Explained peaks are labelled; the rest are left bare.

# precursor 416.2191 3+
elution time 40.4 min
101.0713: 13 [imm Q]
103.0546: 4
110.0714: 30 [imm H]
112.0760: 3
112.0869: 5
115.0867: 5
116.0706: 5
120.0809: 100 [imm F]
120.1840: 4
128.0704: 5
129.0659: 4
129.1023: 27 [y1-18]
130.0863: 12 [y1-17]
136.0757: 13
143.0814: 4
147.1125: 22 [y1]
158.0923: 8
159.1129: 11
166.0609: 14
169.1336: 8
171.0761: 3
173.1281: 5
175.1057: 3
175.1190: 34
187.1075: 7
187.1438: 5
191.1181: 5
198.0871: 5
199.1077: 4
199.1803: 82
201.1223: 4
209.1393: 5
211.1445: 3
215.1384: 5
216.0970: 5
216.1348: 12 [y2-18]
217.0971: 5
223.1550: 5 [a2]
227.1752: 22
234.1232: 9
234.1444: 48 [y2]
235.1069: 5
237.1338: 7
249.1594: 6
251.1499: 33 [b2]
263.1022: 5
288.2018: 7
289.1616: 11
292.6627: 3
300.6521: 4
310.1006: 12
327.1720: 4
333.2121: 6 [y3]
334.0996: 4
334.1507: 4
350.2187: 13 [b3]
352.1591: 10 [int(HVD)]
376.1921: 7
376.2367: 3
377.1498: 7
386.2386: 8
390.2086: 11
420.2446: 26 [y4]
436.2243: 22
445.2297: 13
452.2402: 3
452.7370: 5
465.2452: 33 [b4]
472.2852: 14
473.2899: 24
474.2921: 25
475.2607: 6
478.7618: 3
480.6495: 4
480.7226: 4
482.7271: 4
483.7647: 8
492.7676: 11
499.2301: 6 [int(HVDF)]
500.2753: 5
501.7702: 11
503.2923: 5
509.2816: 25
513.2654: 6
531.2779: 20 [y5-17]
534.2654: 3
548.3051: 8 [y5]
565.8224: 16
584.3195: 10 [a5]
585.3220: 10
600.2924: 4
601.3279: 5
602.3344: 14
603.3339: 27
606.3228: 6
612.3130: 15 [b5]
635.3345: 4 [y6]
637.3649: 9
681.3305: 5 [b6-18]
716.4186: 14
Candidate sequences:
* IHVDFSQSVSK, probability 0.99
Modified residues: none; Molecular formula: C55H87N15O18; Precursor error: +0.1 ppm; Bond coverage: 9 of 10; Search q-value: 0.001; Protein: Peptidyl-prolyl cis-trans isomerase (Ppil4, Q9XYZ6); Protein positions: 311-321; Precursor neutral mass: 1245.635 Da

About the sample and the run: organism=Drosophila melanogaster. The proteins had been digested by trypsin. The instrument was Q Exactive, and the fragmentation method was HCD.